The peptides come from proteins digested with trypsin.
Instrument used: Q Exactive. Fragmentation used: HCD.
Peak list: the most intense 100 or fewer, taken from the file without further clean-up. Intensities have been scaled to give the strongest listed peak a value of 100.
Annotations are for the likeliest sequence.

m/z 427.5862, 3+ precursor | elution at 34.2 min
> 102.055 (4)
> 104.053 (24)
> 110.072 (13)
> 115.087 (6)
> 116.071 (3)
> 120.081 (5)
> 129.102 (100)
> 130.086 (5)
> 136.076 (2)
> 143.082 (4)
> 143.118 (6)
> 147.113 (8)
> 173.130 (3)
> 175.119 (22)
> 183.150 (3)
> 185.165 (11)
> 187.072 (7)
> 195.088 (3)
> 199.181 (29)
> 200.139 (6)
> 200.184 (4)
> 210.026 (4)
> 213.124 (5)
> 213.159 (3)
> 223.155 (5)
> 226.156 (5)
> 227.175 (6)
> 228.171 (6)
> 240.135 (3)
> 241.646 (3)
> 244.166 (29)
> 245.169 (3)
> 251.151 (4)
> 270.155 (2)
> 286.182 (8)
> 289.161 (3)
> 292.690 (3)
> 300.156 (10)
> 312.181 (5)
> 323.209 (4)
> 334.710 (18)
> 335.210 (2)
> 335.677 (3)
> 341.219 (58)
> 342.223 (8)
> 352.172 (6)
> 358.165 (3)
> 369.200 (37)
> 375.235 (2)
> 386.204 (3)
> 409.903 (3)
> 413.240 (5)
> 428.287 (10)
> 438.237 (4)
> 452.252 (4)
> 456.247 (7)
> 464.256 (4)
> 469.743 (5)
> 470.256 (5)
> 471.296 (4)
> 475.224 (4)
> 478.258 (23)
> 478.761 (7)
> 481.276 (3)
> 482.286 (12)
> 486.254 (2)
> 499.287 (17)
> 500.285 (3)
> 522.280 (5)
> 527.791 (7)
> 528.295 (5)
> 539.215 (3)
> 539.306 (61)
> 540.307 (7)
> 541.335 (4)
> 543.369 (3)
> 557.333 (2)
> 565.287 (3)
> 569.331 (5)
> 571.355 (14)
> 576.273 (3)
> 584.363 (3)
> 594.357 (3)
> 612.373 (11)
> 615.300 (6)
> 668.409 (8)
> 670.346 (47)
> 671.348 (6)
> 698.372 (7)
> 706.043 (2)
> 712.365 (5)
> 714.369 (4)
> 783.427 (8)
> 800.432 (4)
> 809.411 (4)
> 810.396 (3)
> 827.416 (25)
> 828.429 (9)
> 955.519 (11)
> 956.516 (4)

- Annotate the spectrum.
  y1 +K 147.113
y2 +P 244.166
y3 +P 341.219
y4 +E 470.256
y5 +V 569.331
y6 +E 698.372
y7 +E 827.416
y8 +K 955.519
y8^2 478.258
y9^2 +V 527.791
b2 +II 227.175
y1-18 129.102
y1-17 130.086
y2-18 226.156
y3-18 323.209
y4-18 452.252
y7-18 809.411
y7-17 810.396
y8-17^2 469.743
a2 199.181
int VKEE 486.254
imm E 102.055
a2 13C 200.184
y2 13C 245.169
y3 13C 342.223
y8^2 13C 478.761
y9^2 13C 528.295
y8 13C 956.516

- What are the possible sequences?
  IIVKEEVEPPK - confident, 99%
Probable second peptide in the scan: AKGELIMGIGHR, charge 3, m/z 427.91; its peaks: y1 175.119, b2 200.139, y3 369.200, b4 386.204, y4 482.286, b5 499.287, y5 539.306, b6 612.373, y6 670.346, y7 783.427, b8 800.432